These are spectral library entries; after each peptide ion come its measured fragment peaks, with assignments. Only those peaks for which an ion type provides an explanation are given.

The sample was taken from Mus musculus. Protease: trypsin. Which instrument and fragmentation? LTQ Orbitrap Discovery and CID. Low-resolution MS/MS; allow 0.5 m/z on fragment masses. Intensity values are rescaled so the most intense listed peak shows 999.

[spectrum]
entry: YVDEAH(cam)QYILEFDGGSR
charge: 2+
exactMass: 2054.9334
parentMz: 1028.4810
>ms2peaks
[358.29,179] = y4-H2O
[376.21,915] = y4
[491.35,139] = y5
[638.27,395] = y6
[740.02,809] = y12²⁺
[744.32,295] = a6
[754.28,199] = b6-H2O
[767.40,525] = y7
[768.26,314] = y7 13C
[772.27,534] = b6
[775.75,277] = y13²⁺
[840.09,802] = y14²⁺
[880.53,451] = y8
[897.63,394] = y15²⁺
[900.34,569] = b7
[947.36,446] = y16²⁺
[993.60,971] = y9
[994.45,499] = y9 13C
[1063.24,584] = b8
[1064.05,177] = b8 13C
[1156.46,631] = y10
[1157.62,341] = y10 13C
[1176.54,999] = b9
[1177.39,153] = b9 13C
[1284.73,478] = y11
[1289.50,268] = b10
[1290.52,227] = b10 13C
[1418.69,293] = b11
[1478.67,582] = y12
[1479.70,352] = y12 13C
Posterior probability: 0.90

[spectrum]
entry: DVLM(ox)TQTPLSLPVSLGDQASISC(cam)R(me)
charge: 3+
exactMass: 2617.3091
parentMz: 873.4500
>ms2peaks
[349.20,48] = y2
[436.23,550] = y3
[437.39,42] = y3 13C
[549.33,71] = y4
[636.32,165] = y5
[686.21,28] = b6-H2O
[702.59,86] = y13²⁺
[704.29,38] = b6
[707.29,35] = y6
[758.77,52] = y14²⁺
[787.27,51] = b7-H2O
[797.20,90] = b15-H2O²⁺
[802.29,60] = y15²⁺
[805.20,148] = b7
[806.04,29] = b7 13C
[907.42,113] = y17²⁺
[950.32,83] = y8
[956.38,30] = b18²⁺
[958.03,108] = y18²⁺
[982.96,139] = b19-H2O²⁺
[991.98,395] = b19²⁺
[1007.49,119] = y9
[1015.44,70] = b9
[1022.19,33] = y19²⁺
[1035.40,112] = b20²⁺
[1072.67,28] = y20²⁺
[1082.89,999] = b21-H2O²⁺
[1091.78,359] = b21²⁺
[1126.70,125] = b22-H2O²⁺
[1135.40,113] = b22²⁺
[1145.91,55] = y21²⁺
[1207.63,36] = y11
[1215.32,256] = b23²⁺ or b11
[1403.52,31] = y13
Posterior probability: 0.90